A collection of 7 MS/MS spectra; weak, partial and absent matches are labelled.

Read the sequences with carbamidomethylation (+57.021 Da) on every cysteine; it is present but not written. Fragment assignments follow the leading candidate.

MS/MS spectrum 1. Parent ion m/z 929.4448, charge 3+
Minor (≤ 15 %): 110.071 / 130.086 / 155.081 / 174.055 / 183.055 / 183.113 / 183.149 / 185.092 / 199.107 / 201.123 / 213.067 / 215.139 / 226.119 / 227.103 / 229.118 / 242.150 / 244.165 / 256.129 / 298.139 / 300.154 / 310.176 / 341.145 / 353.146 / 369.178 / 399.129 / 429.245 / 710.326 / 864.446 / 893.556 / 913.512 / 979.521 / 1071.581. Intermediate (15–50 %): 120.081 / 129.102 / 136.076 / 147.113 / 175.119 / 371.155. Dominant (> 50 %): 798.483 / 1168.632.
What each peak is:
m/z 175.119: y1+ +R
m/z 798.483: y7+
m/z 913.512: y8+ +D
m/z 1071.581: y10+ +GT
m/z 1168.632: y11+ +P
m/z 256.129: internal-PGT
m/z 300.154: internal-DAL
m/z 369.178: internal-DGVP
m/z 371.155: internal-PGTD
Suggested sequence: LCDALWGADLDN(deam)DGVPGTDPLSIVNR picked at isotope +2
Confidence: toss-up

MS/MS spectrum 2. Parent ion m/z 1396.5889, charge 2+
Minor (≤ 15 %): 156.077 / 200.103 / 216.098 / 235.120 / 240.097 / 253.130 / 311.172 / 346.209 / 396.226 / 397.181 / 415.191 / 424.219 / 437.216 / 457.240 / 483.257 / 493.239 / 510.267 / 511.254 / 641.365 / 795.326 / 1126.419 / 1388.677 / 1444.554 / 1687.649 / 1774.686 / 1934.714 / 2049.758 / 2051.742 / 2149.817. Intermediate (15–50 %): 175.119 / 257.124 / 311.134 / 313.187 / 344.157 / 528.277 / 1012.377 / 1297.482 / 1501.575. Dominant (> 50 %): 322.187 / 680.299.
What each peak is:
m/z 175.119: y1+ +R
m/z 322.187: y2+ +F
m/z 437.216: y3+ +D
m/z 680.299: y6+ +GGE
m/z 795.326: y7+ +D
m/z 1012.377: y9+ +GC
m/z 1126.419: y10+ +N
m/z 1297.482: y12+ +GN
m/z 1444.554: y13+ +F
m/z 1501.575: y14+ +G
m/z 1687.649: y15+ +W
m/z 1774.686: y16+ +S
m/z 1934.714: y17+ +C
m/z 2049.758: y18+ +D
m/z 457.240: b4+
m/z 528.277: b5+ +A
m/z 641.365: b6+ +L
m/z 311.172: b3-H2O+
m/z 510.267: b5-H2O+
m/z 511.254: b5-NH3+
m/z 200.103: internal-QA
m/z 216.098: internal-SQ
m/z 257.124: internal-QQ
m/z 313.187: internal-QAL
m/z 344.157: internal-SQQ
m/z 415.191: internal-SQQA
Suggested sequence: LSQQALVDCSWGFGNNGCDGGEDFR picked at isotope +3
Confidence: near certain
Molecular formula: C116H169N35O42S2
Bond coverage: 17 of 24

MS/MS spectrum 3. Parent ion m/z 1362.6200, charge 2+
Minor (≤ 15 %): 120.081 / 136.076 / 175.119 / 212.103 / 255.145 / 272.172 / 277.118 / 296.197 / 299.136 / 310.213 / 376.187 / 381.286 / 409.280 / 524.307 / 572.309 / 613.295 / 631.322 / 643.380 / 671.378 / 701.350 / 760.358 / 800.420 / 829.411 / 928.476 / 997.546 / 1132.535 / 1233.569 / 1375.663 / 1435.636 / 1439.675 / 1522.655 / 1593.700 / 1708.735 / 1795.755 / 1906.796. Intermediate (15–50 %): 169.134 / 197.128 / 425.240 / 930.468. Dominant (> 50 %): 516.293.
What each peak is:
m/z 175.119: y1+ +R
m/z 272.172: y2+ +P
m/z 516.293: y4+ +PF
m/z 631.322: y5+ +D
m/z 760.358: y6+ +E
m/z 930.468: y8+ +GI
m/z 1132.535: y10+ +SD
m/z 1233.569: y11+ +T
m/z 1435.636: y13+ +SD
m/z 1522.655: y14+ +S
m/z 1593.700: y15+ +A
m/z 1708.735: y16+ +D
m/z 1795.755: y17+ +S
m/z 197.128: b2+ +VP
m/z 296.197: b3+ +V
m/z 409.280: b4+ +L
m/z 524.307: b5+ +D
m/z 671.378: b6+ +F
m/z 800.420: b7+ +E
m/z 928.476: b8+ +Q
m/z 255.145: y2-NH3+
m/z 1906.796: y18-NH3+
m/z 169.134: a2+
m/z 381.286: a4+
m/z 643.380: a6+
m/z 277.118: internal-FE
m/z 310.213: internal-PVL
m/z 376.187: internal-LDF
m/z 425.240: internal-PVLD
m/z 572.309: internal-PVLDF
m/z 701.350: internal-PVLDFE
m/z 120.081: immonium F
Suggested sequence: VPVLDFEQSDASSDTSDGIEDPFPR picked at isotope +1
Confidence: near certain
Molecular formula: C117H175N29O46
Bond coverage: 19 of 24

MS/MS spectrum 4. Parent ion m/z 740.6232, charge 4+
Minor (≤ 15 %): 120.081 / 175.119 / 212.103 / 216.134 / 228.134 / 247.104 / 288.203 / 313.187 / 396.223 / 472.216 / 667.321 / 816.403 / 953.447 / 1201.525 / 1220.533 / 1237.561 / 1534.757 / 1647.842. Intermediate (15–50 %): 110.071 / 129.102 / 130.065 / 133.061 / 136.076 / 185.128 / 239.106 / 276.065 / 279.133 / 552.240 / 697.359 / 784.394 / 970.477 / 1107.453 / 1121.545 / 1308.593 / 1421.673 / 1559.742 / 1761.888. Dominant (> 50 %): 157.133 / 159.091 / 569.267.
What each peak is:
m/z 133.061: y1+ +N
m/z 247.104: y2+ +N
m/z 472.216: y4+ +PQ
m/z 569.267: y5+ +P
m/z 697.359: y6+ +K
m/z 784.394: y7+ +S
m/z 970.477: y8+ +W
m/z 185.128: b2+ +AI
m/z 313.187: b3+ +Q
m/z 1308.593: b12+
m/z 1421.673: b13+ +L
m/z 1534.757: b14+ +I
m/z 1647.842: b15+ +L
m/z 1761.888: b16+ +N
m/z 552.240: y5-NH3+
m/z 953.447: y8-NH3+
m/z 396.223: b4-H2O+
m/z 157.133: a2+
m/z 216.134: internal-SK
m/z 228.134: internal-LN
m/z 110.071: immonium H
m/z 136.076: immonium Y
m/z 159.091: immonium W
Suggested sequence: AIQTLN(deam)GHGYDHLILNVEWSKPPQNN
Confidence: very likely
Molecular formula: C132H199N37O41
Bond coverage: 14 of 25

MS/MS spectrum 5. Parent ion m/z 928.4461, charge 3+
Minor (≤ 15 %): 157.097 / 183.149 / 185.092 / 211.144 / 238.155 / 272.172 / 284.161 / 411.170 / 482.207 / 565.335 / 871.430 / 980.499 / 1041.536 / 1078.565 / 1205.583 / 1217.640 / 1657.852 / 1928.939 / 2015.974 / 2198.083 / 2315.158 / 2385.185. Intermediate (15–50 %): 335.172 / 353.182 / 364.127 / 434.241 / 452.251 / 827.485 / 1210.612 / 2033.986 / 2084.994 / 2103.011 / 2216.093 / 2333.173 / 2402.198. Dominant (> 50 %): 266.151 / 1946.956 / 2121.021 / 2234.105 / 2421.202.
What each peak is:
m/z 272.172: y2+ +PR
m/z 827.485: y7+
m/z 1217.640: y10+ +QFD
m/z 1946.956: y17+
m/z 2033.986: y18+ +S
m/z 2121.021: y19+ +S
m/z 2234.105: y20+ +L
m/z 2333.173: y21+ +V
m/z 1210.612: y22++ +S
m/z 364.127: b3+ +S(ph)PV
m/z 1928.939: y17-H2O+
m/z 2015.974: y18-H2O+
m/z 2103.011: y19-H2O+
m/z 2216.093: y20-H2O+
m/z 2315.158: y21-H2O+
m/z 2402.198: y22-H2O+
m/z 266.151: b3-H3PO4+
m/z 353.182: b4-H3PO4+
m/z 452.251: b5-H3PO4+
m/z 565.335: b6-H3PO4+
m/z 157.097: internal-SP-CO
m/z 185.092: internal-SP
m/z 284.161: internal-PVS
Suggested sequence: S(ph)PVSVLSSPSSSELEQFDALSQRPR
Confidence: toss-up
Lower-ranked matches: SPVS(ph)VLSSPSSSELEQFDALSQRPR - long shot; SPVSVLSS(ph)PSSSELEQFDALSQRPR - long shot
Positional isomers that this scan does not fully resolve.

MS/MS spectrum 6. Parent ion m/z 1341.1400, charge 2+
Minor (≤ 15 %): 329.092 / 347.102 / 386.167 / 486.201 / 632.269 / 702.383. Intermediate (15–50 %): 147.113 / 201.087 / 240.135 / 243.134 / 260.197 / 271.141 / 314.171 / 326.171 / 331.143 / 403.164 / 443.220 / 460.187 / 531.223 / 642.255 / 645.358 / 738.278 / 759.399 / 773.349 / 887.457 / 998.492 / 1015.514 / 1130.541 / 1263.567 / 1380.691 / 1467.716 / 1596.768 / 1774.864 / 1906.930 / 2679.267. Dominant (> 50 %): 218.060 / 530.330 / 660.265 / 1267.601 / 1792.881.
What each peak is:
m/z 147.113: y1+ +K
m/z 260.197: y2+ +L
m/z 530.330: y5+ +GNV
m/z 645.358: y6+ +N(deam)
m/z 702.383: y7+ +G
m/z 759.399: y8+ +G
m/z 887.457: y10+ +GA
m/z 1015.514: y11+ +Q
m/z 1130.541: y12+ +D
m/z 1267.601: y13+ +H
m/z 1380.691: y14+ +I
m/z 1467.716: y15+ +S
m/z 1596.768: y16+ +E
m/z 1792.881: y18+ +PV
m/z 1906.930: y19+ +N
m/z 218.060: b2+ +GC
m/z 331.143: b3+ +L
m/z 460.187: b4+ +E
m/z 531.223: b5+ +A
m/z 660.265: b6+ +E
m/z 773.349: b7+ +I
m/z 998.492: y11-NH3+
m/z 1774.864: y18-H2O+
m/z 642.255: b6-H2O+
m/z 632.269: a6+
m/z 2679.267: precursor+
m/z 201.087: internal-EA
m/z 243.134: internal-LE
m/z 271.141: internal-GNV
m/z 314.171: internal-LEA
m/z 326.171: internal-PVE
m/z 386.167: internal-N(deam)GNV
m/z 403.164: internal-CLE
Suggested sequence: GCLEAEINPVESIHDQGAGGN(deam)GNVLK picked at isotope +2
Confidence: very likely
Molecular formula: C111H179N33O42S
Bond coverage: 20 of 25

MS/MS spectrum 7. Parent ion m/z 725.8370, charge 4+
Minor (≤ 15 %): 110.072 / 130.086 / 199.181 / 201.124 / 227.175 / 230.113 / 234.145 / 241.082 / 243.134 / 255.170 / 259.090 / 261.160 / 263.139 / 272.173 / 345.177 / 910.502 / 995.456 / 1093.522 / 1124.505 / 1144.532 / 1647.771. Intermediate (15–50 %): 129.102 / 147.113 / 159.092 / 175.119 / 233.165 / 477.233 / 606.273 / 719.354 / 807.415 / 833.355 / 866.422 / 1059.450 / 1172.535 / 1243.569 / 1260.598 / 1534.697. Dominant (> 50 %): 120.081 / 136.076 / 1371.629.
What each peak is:
m/z 147.113: y1+ +K
m/z 234.145: y2+ +S
m/z 477.233: y4+ +DQ
m/z 606.273: y5+ +E
m/z 719.354: y6+ +I
m/z 866.422: y7+ +F
m/z 995.456: y8+ +E
m/z 1124.505: y9+ +E
m/z 833.355: b7+
m/z 1059.450: b9+ +PE
m/z 1172.535: b10+ +I
m/z 1243.569: b11+ +A
m/z 1371.629: b12+ +Q
m/z 1534.697: b13+ +Y
m/z 1647.771: b14+ +L
m/z 129.102: y1-H2O+
m/z 130.086: y1-NH3+
m/z 345.177: y3-NH3+
m/z 230.113: y4-H2O++
m/z 1144.532: a10+
m/z 233.165: internal-FI-CO
m/z 241.082: internal-EE-H2O
m/z 243.134: internal-EI
m/z 259.090: internal-EE
m/z 261.160: internal-FI
m/z 110.072: immonium H
m/z 120.081: immonium F
m/z 136.076: immonium Y
Suggested sequence: N(deam)SQHLHDPEIAQYLEEEFIEDQSK
Confidence: very likely
Molecular formula: C126H186N32O47
Bond coverage: 15 of 23

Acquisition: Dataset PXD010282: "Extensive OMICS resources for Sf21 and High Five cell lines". The study covers Spodoptera frugiperda and Trichoplusia ni. The proteins underwent trypsin digestion. Where isotope peaks gave a fragment's charge, it was converted to its singly charged m/z.